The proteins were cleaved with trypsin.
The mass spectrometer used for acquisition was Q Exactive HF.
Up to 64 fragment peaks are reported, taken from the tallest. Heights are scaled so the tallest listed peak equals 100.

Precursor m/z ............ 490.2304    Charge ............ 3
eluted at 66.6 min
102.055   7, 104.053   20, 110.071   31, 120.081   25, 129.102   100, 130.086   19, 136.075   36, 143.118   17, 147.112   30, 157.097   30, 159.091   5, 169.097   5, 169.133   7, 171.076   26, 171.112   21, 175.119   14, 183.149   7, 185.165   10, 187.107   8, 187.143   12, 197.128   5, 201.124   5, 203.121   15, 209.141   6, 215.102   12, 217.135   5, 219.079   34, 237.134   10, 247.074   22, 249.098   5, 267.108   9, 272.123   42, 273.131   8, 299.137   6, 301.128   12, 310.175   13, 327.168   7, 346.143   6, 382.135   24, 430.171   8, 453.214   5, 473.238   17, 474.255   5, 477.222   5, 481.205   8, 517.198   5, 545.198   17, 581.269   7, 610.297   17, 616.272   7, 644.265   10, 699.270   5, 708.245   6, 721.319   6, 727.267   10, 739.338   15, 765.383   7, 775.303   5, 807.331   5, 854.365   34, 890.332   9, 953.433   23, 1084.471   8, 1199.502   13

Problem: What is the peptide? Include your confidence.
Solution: LGVDMVDEHYYK
Reliability: confident

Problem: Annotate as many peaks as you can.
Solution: immonium E = 102.055, immonium M = 104.053, immonium H = 110.071, y(1)-H2O = 129.102, y(1)-NH3 = 130.086, immonium Y = 136.075, a(2) = 143.118, y(1) = 147.112, b(2) = 171.112, internal GVD = 272.123, y(2) = 310.175, internal VDM = 346.143, internal DEH = 382.135, internal EHY = 430.171, y(3) = 473.238, y(7)^2 = 477.222, internal VDEH = 481.205, internal DEHY = 545.198, y(4) = 610.297, y(5) = 739.338, y(6) = 854.365, y(7) = 953.433, y(8) = 1084.471, y(9) = 1199.502

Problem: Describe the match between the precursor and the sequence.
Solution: The computed m/z is 490.2307; the error is therefore -0.7 ppm.

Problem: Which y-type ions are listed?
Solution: y1, y2, y3, y4, y5, y6, y7, y8 and y9.